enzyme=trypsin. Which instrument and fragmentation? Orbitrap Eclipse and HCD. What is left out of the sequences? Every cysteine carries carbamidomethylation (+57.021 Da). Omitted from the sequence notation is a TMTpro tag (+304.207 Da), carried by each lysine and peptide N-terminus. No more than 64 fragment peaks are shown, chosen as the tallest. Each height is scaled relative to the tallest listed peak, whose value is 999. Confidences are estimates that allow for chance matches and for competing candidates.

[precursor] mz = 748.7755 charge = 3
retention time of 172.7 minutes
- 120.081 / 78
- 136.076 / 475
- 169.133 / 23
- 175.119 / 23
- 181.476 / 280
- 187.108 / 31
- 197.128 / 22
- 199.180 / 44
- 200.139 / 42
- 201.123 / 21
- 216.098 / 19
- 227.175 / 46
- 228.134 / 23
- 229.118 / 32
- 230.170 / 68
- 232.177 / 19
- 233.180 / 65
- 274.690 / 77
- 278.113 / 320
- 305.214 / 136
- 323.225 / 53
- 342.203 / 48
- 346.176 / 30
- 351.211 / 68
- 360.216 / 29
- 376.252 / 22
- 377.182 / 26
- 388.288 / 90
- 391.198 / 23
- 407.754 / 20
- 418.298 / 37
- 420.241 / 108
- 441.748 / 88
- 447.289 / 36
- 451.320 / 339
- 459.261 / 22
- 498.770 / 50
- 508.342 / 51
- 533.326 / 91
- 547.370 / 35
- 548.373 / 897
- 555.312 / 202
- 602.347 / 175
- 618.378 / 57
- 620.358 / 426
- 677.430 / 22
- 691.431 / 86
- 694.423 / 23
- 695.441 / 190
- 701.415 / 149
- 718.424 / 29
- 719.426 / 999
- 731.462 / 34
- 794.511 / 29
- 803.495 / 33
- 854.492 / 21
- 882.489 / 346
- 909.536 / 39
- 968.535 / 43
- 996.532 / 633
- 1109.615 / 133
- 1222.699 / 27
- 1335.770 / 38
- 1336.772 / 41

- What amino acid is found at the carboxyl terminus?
  It is lysine (K).

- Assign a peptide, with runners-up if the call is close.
  1. DLSVYNLLLDVFPK: secure

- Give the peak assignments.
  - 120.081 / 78 immonium F
- 136.076 / 475 immonium Y
- 169.133 / 23 ?
- 175.119 / 23 ?
- 181.476 / 280 ?
- 187.108 / 31 int. SV
- 197.128 / 22 ?
- 199.180 / 44 int. LL-CO
- 200.139 / 42 int. NL-CO
- 201.123 / 21 int. LS
- 216.098 / 19 ?
- 227.175 / 46 int. LL
- 228.134 / 23 int. NL
- 229.118 / 32 int. LD
- 230.170 / 68 ?
- 232.177 / 19 ?
- 233.180 / 65 ?
- 274.690 / 77 y2(2+)
- 278.113 / 320 int. YN
- 305.214 / 136 intact tag
- 323.225 / 53 ?
- 342.203 / 48 int. LLD
- 346.176 / 30 ?
- 351.211 / 68 ?
- 360.216 / 29 ?
- 376.252 / 22 ?
- 377.182 / 26 int. VYN
- 388.288 / 90 ?
- 391.198 / 23 int. YNL
- 407.754 / 20 ?
- 418.298 / 37 ?
- 420.241 / 108 b1
- 441.748 / 88 ?
- 447.289 / 36 ?
- 451.320 / 339 y1
- 459.261 / 22 ?
- 498.770 / 50 ?
- 508.342 / 51 ?
- 533.326 / 91 b2
- 547.370 / 35 ?
- 548.373 / 897 y2
- 555.312 / 202 ?
- 602.347 / 175 b3-H2O
- 618.378 / 57 ?
- 620.358 / 426 b3
- 677.430 / 22 y3-H2O
- 691.431 / 86 a4
- 694.423 / 23 ?
- 695.441 / 190 y3
- 701.415 / 149 b4-H2O
- 718.424 / 29 ?
- 719.426 / 999 b4
- 731.462 / 34 ?
- 794.511 / 29 y4
- 803.495 / 33 ?
- 854.492 / 21 a5
- 882.489 / 346 b5
- 909.536 / 39 y5
- 968.535 / 43 a6
- 996.532 / 633 b6
- 1109.615 / 133 b7
- 1222.699 / 27 b8
- 1335.770 / 38 ?
- 1336.772 / 41 ?

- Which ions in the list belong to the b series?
  b1, b2, b3, b4, b5, b6, b7 and b8.

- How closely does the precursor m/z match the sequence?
  The theoretical m/z is 748.7760, which gives an error of -0.7 ppm.

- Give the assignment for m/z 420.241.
  The annotation at m/z 420.241 is b1, which stands for the first residue (D), charge 1+.